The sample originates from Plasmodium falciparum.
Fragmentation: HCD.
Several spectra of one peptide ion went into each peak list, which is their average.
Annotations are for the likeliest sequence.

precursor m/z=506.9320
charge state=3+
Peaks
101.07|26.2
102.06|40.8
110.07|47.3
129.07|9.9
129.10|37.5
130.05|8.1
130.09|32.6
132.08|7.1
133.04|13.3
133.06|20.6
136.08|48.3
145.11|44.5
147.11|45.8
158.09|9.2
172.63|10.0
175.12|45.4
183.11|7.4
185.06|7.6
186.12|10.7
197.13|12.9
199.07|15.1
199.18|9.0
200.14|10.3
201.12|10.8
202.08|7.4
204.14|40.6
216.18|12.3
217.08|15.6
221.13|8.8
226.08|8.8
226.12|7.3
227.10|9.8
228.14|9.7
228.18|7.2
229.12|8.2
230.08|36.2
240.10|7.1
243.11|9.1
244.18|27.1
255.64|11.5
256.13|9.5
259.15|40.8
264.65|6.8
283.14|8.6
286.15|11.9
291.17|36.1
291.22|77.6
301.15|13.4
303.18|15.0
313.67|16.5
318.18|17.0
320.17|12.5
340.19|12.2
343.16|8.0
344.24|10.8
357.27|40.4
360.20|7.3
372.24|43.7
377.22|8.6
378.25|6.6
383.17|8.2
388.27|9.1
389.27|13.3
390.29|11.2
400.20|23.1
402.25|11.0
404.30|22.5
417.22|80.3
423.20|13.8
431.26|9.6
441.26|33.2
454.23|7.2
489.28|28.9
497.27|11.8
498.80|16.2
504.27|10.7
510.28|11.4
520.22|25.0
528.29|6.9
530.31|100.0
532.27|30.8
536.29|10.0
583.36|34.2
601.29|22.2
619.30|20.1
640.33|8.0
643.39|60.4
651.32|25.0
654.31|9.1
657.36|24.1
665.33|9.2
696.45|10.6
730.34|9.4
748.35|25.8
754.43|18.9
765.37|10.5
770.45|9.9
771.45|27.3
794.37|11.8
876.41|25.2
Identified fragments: 101.07 -> immonium Q, 102.06 -> immonium E, 133.04 -> immonium C(cam), 145.11 -> whole tag, 158.09 -> y1-17, 175.12 -> y1, 259.15 -> b1, 286.15 -> y2-17, 303.18 -> y2, 344.24 -> a2, 372.24 -> b2, 400.20 -> y3-17, 417.22 -> y3, 504.27 -> a3, 530.31 -> y4, 532.27 -> b3, 601.29 -> b4-18, 619.30 -> b4, 643.39 -> y5, 730.34 -> b5-18, 748.35 -> b5, 754.43 -> y6-17, 771.45 -> y6, 876.41 -> b6
Candidate: (+144.10)-NIC(+57.02)SEQLINQR
Confidence: almost certain
Calculated mass: 1517.7742 Da